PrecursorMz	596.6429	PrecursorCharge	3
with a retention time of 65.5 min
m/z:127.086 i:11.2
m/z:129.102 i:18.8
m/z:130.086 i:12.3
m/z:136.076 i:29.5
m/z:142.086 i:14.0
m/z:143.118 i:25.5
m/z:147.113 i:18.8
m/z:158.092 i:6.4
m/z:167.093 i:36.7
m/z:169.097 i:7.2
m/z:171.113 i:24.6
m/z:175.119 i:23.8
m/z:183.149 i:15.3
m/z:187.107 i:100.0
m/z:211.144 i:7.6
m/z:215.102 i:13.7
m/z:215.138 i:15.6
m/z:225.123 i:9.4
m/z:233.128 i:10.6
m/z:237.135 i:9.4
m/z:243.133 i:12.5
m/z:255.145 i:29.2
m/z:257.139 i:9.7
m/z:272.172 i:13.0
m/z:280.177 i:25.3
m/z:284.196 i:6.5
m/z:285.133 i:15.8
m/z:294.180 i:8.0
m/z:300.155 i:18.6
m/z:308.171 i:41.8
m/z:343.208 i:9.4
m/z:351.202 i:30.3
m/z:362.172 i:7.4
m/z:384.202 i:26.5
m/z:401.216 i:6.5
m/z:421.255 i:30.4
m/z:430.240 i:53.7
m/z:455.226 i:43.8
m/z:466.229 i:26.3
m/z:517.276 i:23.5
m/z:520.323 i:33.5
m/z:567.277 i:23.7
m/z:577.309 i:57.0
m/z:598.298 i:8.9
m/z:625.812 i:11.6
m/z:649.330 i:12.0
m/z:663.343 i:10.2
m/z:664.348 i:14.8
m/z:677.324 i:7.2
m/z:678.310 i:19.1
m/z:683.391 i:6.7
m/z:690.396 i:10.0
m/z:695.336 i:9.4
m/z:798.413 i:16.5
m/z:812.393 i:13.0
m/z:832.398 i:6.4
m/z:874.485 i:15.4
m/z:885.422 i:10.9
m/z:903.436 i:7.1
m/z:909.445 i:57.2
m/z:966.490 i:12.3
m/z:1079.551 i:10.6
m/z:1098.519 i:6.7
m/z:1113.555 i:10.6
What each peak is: 136.08 -> Y immonium | 158.09 -> y_1-NH3 | 167.09 -> a_1 | 169.10 -> internal-AP | 175.12 -> y_1 | 255.15 -> y_2-NH3 | 272.17 -> y_2 | 280.18 -> a_2 | 308.17 -> b_2 | 343.21 -> y_3 | 421.26 -> b_3 | 430.24 -> y_4 | 455.23 -> b_7-H2O^2 | 520.32 -> b_4 | 577.31 -> y_5 | 683.39 -> b_5 | 690.40 -> y_6 | 798.41 -> b_6 | 909.45 -> b_7-H2O | 1098.52 -> b_9
Candidate peptides:
- [Carbamidomethyl]-HLIVYDEGNLFSAPR (prob. 0.40)
- H[Carbamidomethyl]LIVYDEGNLFSAPR (prob. 0.30)
The doubt is over which residue is modified.
Observed mass: 1786.907 Da

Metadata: Species sampled: Escherichia coli. Enzyme: trypsin. Spectra were acquired by HCD fragmentation; the instrument was Q Exactive.